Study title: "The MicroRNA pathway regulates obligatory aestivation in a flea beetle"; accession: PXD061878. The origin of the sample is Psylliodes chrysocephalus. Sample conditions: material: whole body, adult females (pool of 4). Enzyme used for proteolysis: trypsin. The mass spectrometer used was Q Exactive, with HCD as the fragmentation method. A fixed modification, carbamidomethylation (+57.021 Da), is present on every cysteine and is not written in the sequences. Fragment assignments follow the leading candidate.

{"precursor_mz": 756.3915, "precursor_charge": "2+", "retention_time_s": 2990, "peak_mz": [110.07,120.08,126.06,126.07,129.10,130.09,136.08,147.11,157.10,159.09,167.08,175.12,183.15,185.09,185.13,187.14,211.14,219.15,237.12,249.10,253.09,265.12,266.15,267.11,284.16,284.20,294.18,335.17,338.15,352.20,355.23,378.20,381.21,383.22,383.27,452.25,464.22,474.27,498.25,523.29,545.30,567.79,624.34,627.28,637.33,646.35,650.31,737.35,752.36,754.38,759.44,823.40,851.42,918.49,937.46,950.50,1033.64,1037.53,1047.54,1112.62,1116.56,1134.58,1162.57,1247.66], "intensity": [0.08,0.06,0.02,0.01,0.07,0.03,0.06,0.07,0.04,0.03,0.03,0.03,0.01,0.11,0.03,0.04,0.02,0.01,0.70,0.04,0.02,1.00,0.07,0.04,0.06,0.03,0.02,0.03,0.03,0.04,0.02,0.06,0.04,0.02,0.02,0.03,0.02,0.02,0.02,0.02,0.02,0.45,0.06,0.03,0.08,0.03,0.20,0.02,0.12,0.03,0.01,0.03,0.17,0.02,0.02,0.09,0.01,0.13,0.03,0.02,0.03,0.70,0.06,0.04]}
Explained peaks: 147.11 = y1+ +K, 294.18 = y2+ +F, 381.21 = y3+ +S, 452.25 = y4+ +A, 523.29 = y5+ +A, 637.33 = y6+ +N, 752.36 = y7+ +D, 851.42 = y8+ +V, 950.50 = y9+ +V, 1037.53 = y10+ +S, 1134.58 = y11+ +P, 567.79 = y11++, 1247.66 = y12+ +I, 624.34 = y12++, 265.12 = b2+ +TY, 378.20 = b3+ +I, 129.10 = y1-H2O+, 130.09 = y1-NH3+, 1116.56 = y11-H2O+, 237.12 = a2+, 157.10 = internal-PS-CO, 167.08 = internal-PS-H2O, 183.15 = internal-IP-CO, 185.09 = internal-PS, 211.14 = internal-IP, 266.15 = internal-PSV-H2O, 284.16 = internal-PSV, 498.25 = internal-PSVVD, 120.08 = imm F, 136.08 = imm Y
Sequence: TYIPSVVDNAASFK
P(correct): 0.99
Formula: C69H106N16O22 | Precursor error: +1.1 ppm | Matched intensity: 80% | Bonds covered: 12 of 13 | Protein match: Trifunctional purine biosynthetic protein adenosine-3 (PSYICH_LOCUS6474, A0A9P0CQ12) | Protein positions: 789-802 | Protein's organism: Psylliodes chrysocephalus
Looks chimeric with: TLHDELEVIEGMK/2 at m/z 757.38, with 335.17 = y3+, 352.20 = b3+, 464.22 = y4+, 937.46 = b8+, 1047.54 = y9+, 1162.57 = y10+